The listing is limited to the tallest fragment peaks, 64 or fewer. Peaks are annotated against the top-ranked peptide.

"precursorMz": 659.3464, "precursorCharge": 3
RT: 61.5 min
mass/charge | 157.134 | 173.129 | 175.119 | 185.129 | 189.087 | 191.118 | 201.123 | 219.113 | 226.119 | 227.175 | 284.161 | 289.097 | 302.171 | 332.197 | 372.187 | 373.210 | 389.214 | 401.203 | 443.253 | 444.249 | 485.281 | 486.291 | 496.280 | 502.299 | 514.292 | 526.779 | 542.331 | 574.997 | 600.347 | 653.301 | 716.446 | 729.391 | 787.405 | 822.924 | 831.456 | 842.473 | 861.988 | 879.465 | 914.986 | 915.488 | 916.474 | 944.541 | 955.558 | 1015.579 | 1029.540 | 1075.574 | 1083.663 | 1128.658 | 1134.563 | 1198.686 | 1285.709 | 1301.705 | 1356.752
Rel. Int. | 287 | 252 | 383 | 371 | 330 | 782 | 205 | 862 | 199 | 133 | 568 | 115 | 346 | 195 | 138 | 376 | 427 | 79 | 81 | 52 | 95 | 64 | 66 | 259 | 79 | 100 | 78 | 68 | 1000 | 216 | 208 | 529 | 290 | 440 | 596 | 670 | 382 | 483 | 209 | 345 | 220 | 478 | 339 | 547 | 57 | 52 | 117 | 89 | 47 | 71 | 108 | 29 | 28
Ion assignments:
- internal AL-28, 157.134
- y1, 175.119
- internal AL, 185.129
- a2, 191.118
- b2, 219.113
- internal II, 227.175
- internal ACN, 289.097
- b3, 332.197
- internal SDKI, 444.249
- y4-18, 485.281
- y9^2, 542.331
- y5, 600.347
- y6, 729.391
- y14^2, 787.405
- y15^2, 822.924
- y7, 842.473
- y16^2, 879.465
- y17^2, 914.986
- y17^2 isotope, 915.488
- y8, 955.558
- y9, 1083.663
- b11, 1134.563
- y10, 1198.686
- y11, 1285.709
- y12, 1356.752
Candidate: FALACNASDKIIEPIQSR (confidence 0.99)
Modified residues: none; Calculated monoisotopic mass: 1975.0197 Da; Explained intensity: 55%; Bonds covered: 13 of 17; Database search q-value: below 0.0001; Source protein: Replication factor C subunit 2 (Rfc2, Q9WUK4); Residues: 162-179; Protein's organism: Mus musculus; Observed mass: 1975.017 Da; Residues whose order the peaks leave open: C5-N6, P14-S17
Probably co-isolated: TSIAIDTIINQK, 2+, precursor 658.87. Ions: b2 189.087, b3 302.171, b4 373.210, y3 389.214, b5 486.291, y4 502.299, y7 831.456, y8 944.541, y9 1015.579, y10 1128.658

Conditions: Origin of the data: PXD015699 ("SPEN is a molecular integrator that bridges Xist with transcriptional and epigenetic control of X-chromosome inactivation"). The sample is from Mus musculus. Sample details: material: nuclear extract; extract: GFP-trap immunoprecipitate. Protease: trypsin. Recorded with HCD fragmentation (instrument: Q Exactive HF-X).